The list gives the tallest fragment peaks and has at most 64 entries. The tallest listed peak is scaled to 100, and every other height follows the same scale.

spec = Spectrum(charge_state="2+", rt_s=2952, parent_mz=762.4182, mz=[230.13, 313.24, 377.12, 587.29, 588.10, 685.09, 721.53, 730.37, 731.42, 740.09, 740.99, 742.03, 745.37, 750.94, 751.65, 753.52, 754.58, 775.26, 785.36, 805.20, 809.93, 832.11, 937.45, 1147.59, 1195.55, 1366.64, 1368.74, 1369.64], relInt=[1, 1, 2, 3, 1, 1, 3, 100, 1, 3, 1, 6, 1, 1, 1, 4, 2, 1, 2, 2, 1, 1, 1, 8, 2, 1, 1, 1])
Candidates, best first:
- [TMT6plex]-M[Oxidation]PFQTSPGGK[TMT6plex]: 0.90
Modifications: a TMT 6/10/11-plex tag on the N-terminus, oxidation on M1 and a TMT 6/10/11-plex tag on K10 | Calculated monoisotopic mass: 1522.8219 Da | Precursor mass error: -0.1 ppm | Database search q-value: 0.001 | From protein: Methyl-CpG-binding protein 2 (MECP2, P51608) | Species: Homo sapiens | Observed mass: 1522.822 Da | Order not fixed by the main ion series: P2-S6, P7-K10
Assigned peaks: 1147.59 (y9), 753.52 (parent-H2O^2+), 587.29 (y4), 377.12 (b1), 937.45 (b6), 588.10 (y4 isotope)

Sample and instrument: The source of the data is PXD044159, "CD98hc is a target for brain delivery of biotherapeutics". In terms of species, the sample is from Homo sapiens. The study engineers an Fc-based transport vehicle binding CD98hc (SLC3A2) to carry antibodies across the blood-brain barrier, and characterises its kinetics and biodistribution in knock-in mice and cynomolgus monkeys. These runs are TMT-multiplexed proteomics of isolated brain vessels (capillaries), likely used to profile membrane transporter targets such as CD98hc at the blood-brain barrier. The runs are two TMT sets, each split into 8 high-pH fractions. The digesting enzyme was trypsin. The mass spectrometer used was Orbitrap Fusion, with CID as the fragmentation method. Fragments were measured at unit resolution, so match them within 0.5 m/z.